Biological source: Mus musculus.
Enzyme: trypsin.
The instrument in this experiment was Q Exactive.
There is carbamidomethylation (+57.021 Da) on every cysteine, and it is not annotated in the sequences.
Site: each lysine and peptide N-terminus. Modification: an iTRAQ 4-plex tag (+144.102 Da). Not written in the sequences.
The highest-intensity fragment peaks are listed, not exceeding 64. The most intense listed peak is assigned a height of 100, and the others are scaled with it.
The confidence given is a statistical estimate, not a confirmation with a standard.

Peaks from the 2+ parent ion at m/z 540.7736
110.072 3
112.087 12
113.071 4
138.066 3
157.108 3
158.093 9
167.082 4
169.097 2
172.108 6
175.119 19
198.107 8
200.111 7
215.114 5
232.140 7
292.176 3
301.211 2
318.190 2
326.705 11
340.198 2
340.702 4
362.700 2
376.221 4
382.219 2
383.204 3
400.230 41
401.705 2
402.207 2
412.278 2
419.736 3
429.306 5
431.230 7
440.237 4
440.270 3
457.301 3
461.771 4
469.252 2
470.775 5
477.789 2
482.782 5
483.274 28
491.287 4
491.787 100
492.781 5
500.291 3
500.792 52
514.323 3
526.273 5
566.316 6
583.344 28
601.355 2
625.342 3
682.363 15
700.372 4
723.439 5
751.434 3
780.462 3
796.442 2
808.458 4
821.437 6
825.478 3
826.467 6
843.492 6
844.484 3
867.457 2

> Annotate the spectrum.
{"y1": 175.119, "y2": 232.140, "y4": 400.230, "b1": 301.211, "b3": 457.301, "b4": 514.323, "y1-H2O": 157.108, "y1-NH3": 158.093, "y2-NH3": 215.114, "y4-H2O": 382.219, "y4-NH3": 383.204, "y5-H3PO4": 469.252, "y6-H3PO4": 526.273, "y7-H3PO4": 625.342, "y8-H3PO4": 682.363, "b3-NH3": 440.270, "b5-H3PO4": 583.344, "b5-H3PO4^2+": 292.176, "b6-H3PO4^2+": 340.702, "b7-H3PO4": 751.434, "b7-H3PO4^2+": 376.221, "b8-H3PO4": 808.458, "a3": 429.306, "prec-H3PO4^2+": 491.787, "int(PA)": 169.097, "Imm-R-NH3": 112.087}

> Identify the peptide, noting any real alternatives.
RGVGS[+79.9663]PAGR (confidence 99%)